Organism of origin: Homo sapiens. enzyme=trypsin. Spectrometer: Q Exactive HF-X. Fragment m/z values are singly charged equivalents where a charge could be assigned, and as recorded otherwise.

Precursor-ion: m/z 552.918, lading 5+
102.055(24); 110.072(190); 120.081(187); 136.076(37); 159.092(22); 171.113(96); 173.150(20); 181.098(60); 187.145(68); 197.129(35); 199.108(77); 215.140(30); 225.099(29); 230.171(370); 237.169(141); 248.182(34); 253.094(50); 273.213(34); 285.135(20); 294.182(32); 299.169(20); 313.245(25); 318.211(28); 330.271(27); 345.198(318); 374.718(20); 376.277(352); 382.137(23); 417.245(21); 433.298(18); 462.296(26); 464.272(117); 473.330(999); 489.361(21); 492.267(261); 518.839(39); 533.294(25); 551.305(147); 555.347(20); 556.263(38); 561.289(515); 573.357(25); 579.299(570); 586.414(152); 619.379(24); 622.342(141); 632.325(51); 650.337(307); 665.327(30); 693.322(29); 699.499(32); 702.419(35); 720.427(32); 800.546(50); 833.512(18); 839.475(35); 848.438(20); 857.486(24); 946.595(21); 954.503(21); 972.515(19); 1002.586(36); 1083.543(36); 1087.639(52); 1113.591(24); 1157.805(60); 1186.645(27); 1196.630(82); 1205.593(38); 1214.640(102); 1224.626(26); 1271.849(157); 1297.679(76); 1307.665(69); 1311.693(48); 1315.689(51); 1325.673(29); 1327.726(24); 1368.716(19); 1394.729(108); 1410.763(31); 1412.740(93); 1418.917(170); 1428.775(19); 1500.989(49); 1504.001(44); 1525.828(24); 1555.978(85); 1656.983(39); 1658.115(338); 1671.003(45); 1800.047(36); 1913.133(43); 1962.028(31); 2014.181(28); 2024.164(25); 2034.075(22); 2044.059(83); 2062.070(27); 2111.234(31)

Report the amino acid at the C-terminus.
Lysine [K].

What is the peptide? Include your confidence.
[TMT6plex]-DFSAPTLEDHFNK[TMT6plex]TILPK[TMT6plex]
ID confidence: 99%

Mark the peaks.
376.277 → y1 +K[TMT6plex]
473.330 → y2 +P
237.169 → y2(2+)
586.414 → y3 +L
699.499 → y4 +I
800.546 → y5 +T
1157.805 → y6 +K[TMT6plex]
1271.849 → y7 +N
1418.917 → y8 +F
1555.978 → y9 +H
1671.003 → y10 +D
1800.047 → y11 +E
1913.133 → y12 +L
2014.181 → y13 +T
2111.234 → y14 +P
345.198 → b1 +[TMT6plex]-D
492.267 → b2 +F
579.299 → b3 +S
650.337 → b4 +A
848.438 → b6 +PT
1205.593 → b9 +LED
2062.070 → b14
561.289 → b3-H2O
632.325 → b4-H2O
2044.059 → b14-H2O
464.272 → a2
551.305 → a3
622.342 → a4
2034.075 → a14
171.113 → int(PT-CO)
181.098 → int(PT-H2O)
187.145 → int(TL-CO)
197.129 → int(TL-H2O)
199.108 → int(PT)
215.140 → int(TL)
225.099 → int(DH-CO)
253.094 → int(DH)
285.135 → int(HF)
382.137 → int(EDH)
555.347 → int(NK[TMT6plex]T-H2O)
556.263 → int(PTLED)
573.357 → int(NK[TMT6plex]T)
619.379 → int(FNK[TMT6plex])
693.322 → int(PTLEDH)
720.427 → int(FNK[TMT6plex]T)
102.055 → imm E
110.072 → imm H
120.081 → imm F
230.171 → intact tag

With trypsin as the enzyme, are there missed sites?
1; cleavage was missed after K13.

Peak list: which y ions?
y1, y2, y3, y4, y5, y6, y7, y8, y9, y10, y11, y12, y13 and y14.

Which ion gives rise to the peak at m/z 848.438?
The m/z 848.438 peak is b6, meaning the first 6 residues (DFSAPT), charge 1+.

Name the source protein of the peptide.
Microfibrillar-associated protein 1 (MFAP1, P55081), residues 359 to 376.